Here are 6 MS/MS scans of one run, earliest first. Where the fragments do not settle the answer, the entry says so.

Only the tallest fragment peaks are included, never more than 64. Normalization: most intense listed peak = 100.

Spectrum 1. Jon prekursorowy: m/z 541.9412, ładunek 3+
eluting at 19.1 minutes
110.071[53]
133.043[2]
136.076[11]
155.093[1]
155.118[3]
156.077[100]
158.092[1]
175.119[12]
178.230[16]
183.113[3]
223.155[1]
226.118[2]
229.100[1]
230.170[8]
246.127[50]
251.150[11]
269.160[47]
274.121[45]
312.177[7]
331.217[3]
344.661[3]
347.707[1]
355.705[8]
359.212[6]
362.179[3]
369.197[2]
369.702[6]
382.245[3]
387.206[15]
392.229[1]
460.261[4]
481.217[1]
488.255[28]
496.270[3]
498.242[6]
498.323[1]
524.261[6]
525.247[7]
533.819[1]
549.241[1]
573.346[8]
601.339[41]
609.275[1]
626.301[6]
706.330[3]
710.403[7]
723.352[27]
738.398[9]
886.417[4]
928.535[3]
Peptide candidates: {"(tmt)-EELHYPQGEHR": "99%"}
Modifications: a TMT 6/10/11-plex tag on the N-terminus; Molecular formula: C68[13C]4H107N20[15N]O22; Backbone bonds with an ion: 9 of 10; Taxon: Rattus norvegicus; Precursor neutral mass: 1622.802 Da; Termini: one end was not made by the enzyme
Fragment annotation: 110.071 [Imm-H]; 136.076 [Imm-Y]; 158.092 [y1-17]; 175.119 [y1]; 223.155 [internal LH-28]; 226.118 [internal PQ]; 230.170 [cleaved tag]; 251.150 [internal LH]; 312.177 [y2]; 331.217 [a1]; 359.212 [b1]; 362.179 [y6^2+]; 369.702 [b4^2+]; 460.261 [a2]; 481.217 [y4-17]; 488.255 [b2]; 498.242 [y4]; 549.241 [internal PQGEH]; 573.346 [a3]; 601.339 [b3]; 609.275 [y5-17]; 626.301 [y5]; 706.330 [y6-17]; 710.403 [a4]; 723.352 [y6]; 738.398 [b4]; 886.417 [y7]

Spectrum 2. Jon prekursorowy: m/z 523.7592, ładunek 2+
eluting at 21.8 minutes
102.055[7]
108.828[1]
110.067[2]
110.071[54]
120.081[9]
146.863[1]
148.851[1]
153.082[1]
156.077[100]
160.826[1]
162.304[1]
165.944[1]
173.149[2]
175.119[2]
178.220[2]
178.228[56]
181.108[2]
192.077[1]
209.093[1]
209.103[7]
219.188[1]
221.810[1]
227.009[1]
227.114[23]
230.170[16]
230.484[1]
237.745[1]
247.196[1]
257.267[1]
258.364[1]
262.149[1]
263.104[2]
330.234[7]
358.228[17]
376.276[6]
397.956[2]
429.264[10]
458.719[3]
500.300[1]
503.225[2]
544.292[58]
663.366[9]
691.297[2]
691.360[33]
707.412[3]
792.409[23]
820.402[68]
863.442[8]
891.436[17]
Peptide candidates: {"(tmt)-QADFEAH": "98%"}
Modifications: a TMT 6/10/11-plex tag on the N-terminus; Molecular formula: C43[13C]4H68N11[15N]O15; Backbone bonds with an ion: 6 of 6; Taxon: Rattus norvegicus; Precursor neutral mass: 1045.504 Da; Termini: one end was not made by the enzyme
Fragment annotation: 102.055 [Imm-E]; 110.071 [Imm-H]; 120.081 [Imm-F]; 156.077 [y1]; 209.103 [y2-18]; 227.114 [y2]; 230.170 [cleaved tag]; 263.104 [internal DF]; 330.234 [a1]; 358.228 [b1]; 429.264 [b2]; 503.225 [y4]; 544.292 [b3]; 663.366 [a4]; 691.360 [b4]; 792.409 [a5]; 820.402 [b5]; 863.442 [a6]; 891.436 [b6]

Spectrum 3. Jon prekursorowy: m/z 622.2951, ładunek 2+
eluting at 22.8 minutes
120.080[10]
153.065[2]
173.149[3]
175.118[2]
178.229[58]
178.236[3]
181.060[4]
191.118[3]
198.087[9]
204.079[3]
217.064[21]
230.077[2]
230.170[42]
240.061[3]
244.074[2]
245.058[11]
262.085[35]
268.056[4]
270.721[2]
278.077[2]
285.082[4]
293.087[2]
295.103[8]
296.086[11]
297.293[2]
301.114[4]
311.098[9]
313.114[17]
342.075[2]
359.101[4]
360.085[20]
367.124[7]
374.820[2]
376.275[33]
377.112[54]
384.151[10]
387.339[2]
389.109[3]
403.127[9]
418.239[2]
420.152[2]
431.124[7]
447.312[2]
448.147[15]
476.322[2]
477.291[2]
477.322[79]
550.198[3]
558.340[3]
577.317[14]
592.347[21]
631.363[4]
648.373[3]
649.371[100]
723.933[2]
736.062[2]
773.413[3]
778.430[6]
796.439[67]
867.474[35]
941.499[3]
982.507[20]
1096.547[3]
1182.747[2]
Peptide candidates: {"M(ox)NDAFGDTK(tmt)": "99%"}
Modifications: oxidation on M1 and a TMT 6/10/11-plex tag on K9; Molecular formula: C49[13C]4H83N12[15N]O19S; Backbone bonds with an ion: 8 of 8; Precursor neutral mass: 1242.576 Da
Fragment annotation: 120.080 [Imm-F]; 198.087 [b2-64]; 230.077 [internal ND]; 230.170 [cleaved tag]; 244.074 [b2-18]; 245.058 [b2-17]; 262.085 [b2]; 301.114 [internal NDA]; 313.114 [b3-64]; 359.101 [b3-18]; 360.085 [b3-17]; 376.275 [y1]; 377.112 [b3]; 384.151 [b4-64]; 420.152 [a4]; 431.124 [b4-17]; 448.147 [b4]; 477.322 [y2]; 592.347 [y3]; 631.363 [y4-18]; 649.371 [y4]; 778.430 [y5-18]; 796.439 [y5]; 867.474 [y6]; 982.507 [y7]; 1096.547 [y8]

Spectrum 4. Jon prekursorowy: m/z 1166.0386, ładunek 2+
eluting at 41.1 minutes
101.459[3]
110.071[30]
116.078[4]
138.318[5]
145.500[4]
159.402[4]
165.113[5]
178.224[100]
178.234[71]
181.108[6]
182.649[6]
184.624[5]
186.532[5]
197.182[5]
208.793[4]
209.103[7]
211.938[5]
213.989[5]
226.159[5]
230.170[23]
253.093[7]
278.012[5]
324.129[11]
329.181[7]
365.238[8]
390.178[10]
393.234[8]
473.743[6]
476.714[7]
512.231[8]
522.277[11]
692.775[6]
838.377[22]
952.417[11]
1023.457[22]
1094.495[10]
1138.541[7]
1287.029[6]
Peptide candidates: {"(tmt)-YEGSGDGGAAAQ(deam)SLYVANHAY": "60%", "(tmt)-YEGSGDGGAAAQSLYVAN(deam)HAY": "20%"}
Precursor neutral mass: 2330.063 Da
Fragment annotation for the leading candidate: 110.071 [Imm-H]; 230.170 [cleaved tag]; 365.238 [a1]; 390.178 [y3]; 393.234 [b1]; 522.277 [b2]; 838.377 [b6]; 952.417 [b8]; 1023.457 [b9]; 1094.495 [b10]

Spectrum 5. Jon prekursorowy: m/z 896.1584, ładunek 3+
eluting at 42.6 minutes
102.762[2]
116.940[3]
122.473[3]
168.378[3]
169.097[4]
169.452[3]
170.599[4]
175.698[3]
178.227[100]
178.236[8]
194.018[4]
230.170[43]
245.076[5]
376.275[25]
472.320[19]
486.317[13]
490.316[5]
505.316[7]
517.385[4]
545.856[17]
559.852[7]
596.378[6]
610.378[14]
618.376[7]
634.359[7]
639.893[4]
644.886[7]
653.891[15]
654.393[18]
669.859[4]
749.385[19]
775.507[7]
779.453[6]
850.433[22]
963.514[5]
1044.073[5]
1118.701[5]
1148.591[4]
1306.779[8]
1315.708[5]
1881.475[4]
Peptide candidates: {"(tmt)-STK(tmt)PVFTSPATM(ox)LTDEEK(tmt) via the M+1 peak": "85%", "(tmt)-STK(tmt)PVFTSP(ox)ATMLTDEEK(tmt) via the M+1 peak": "15%"}
Modifications: a TMT 6/10/11-plex tag on the N-terminus, a TMT 6/10/11-plex tag on K3, oxidation on M12 and a TMT 6/10/11-plex tag on K18; Molecular formula: C110[13C]12H200N23[15N]3O38S; Backbone bonds with an ion: 11 of 17; Taxon: Rattus norvegicus; Precursor neutral mass: 2685.453 Da (M+1 peak)
Fragment annotation for the leading candidate: 230.170 [cleaved tag]; 376.275 [y1]; 486.317 [b5^2+]; 505.316 [y2]; 559.852 [b6^2+]; 610.378 [b7^2+]; 634.359 [y3]; 644.886 [b8-18^2+]; 653.891 [b8^2+]; 654.393 [b8^2+ iso1]; 749.385 [y4]; 775.507 [b3]; 779.453 [b11-18^2+]; 850.433 [y5]; 963.514 [y6]; 1118.701 [b6]; 1306.779 [b8]

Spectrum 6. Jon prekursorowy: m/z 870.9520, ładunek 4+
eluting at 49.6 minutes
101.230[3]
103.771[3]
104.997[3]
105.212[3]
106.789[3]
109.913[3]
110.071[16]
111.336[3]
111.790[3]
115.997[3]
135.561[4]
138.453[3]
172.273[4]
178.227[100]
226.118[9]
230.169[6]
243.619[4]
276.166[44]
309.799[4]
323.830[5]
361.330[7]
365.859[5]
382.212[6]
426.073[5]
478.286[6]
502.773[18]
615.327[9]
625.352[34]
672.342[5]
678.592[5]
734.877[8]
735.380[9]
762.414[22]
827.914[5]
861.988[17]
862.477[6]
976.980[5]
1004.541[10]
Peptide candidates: {"(tmt)-FTFHLEPQVQAAQVADIPAASQRPEQDTR via the M+1 peak": "90%"}
Modifications: a TMT 6/10/11-plex tag on the N-terminus; Molecular formula: C150[13C]4H240N43[15N]O48; Backbone bonds with an ion: 9 of 28; Taxon: Rattus norvegicus; Precursor neutral mass: 3479.779 Da (M+1 peak)
Fragment annotation: 110.071 [Imm-H]; 226.118 [internal PQ]; 230.169 [cleaved tag]; 276.166 [y2]; 478.286 [b2]; 502.773 [b6^2+]; 615.327 [b8^2+]; 625.352 [b3]; 734.877 [y13^2+]; 735.380 [y13^2+ iso1]; 762.414 [b4]; 827.914 [y15^2+]; 976.980 [y18^2+]; 1004.541 [b6]

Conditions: Sample origin: Rattus norvegicus. Protease: trypsin. Acquired on Q Exactive with HCD.